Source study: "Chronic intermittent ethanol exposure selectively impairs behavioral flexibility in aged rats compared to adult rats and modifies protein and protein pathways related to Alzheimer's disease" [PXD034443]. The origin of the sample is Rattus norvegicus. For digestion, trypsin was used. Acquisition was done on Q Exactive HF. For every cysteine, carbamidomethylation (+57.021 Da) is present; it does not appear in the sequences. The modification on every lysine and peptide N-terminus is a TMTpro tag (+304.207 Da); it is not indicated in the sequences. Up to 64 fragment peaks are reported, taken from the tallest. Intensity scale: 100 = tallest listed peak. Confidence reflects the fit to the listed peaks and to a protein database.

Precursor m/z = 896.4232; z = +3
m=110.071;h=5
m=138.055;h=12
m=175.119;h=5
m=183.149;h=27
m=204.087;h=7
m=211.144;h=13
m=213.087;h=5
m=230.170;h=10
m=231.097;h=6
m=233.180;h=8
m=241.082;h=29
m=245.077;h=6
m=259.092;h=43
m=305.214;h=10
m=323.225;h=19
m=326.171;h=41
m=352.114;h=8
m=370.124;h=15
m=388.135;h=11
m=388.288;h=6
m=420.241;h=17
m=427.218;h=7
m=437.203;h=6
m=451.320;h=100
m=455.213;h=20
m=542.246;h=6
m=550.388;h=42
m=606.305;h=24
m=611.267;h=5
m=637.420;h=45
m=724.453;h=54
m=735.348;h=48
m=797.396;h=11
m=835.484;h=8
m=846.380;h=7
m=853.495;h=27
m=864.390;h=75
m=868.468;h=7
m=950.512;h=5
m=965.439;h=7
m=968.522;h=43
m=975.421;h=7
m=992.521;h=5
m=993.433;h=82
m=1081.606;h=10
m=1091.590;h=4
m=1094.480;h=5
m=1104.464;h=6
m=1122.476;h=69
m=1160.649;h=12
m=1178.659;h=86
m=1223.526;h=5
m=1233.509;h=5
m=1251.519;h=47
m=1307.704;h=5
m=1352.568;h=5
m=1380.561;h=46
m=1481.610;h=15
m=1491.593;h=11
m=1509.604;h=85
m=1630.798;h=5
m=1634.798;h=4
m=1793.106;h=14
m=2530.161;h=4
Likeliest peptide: DGEEEEEEEEPLDESSVK (0.99)
Chemical formula: C99[13C]14H177N21[15N]4O49 | Precursor error: -0.0 ppm | Bond coverage: 16 of 17 | Source protein: Beta-catenin-like protein 1 (Ctnnbl1, Q4V8K2) | Protein positions: 66-83 | Order not fixed by the main ion series: G2-E3
Marked peaks: y1 451.320; y8 1178.659; b10 1509.604; b6 993.433; b5 864.390; b7 1122.476; y4 724.453; b4 735.348; b8 1251.519; b9 1380.561; y3 637.420; y6 968.522; int. EE 259.092; y2 550.388; int. PLD 326.171; int. EE-18 241.082; y5 853.495; int. PL-28 183.149; b3 606.305; int. EPLD 455.213; b1 420.241; int. EEE-18 370.124; a10 1481.610; int. PL 211.144; y8-18 1160.649; b10-18 1491.593; int. EEE 388.135; intact tag 305.214; y7 1081.606; y5-18 835.484; a6 965.439; b6-18 975.421; b5-18 846.380; int. DE 245.077; int. PLDES 542.246; b7-18 1104.464; int. EE-28 231.097; a7 1094.480; a9 1352.568; y6-18 950.512; b8-18 1233.509; y9 1307.704; a8 1223.526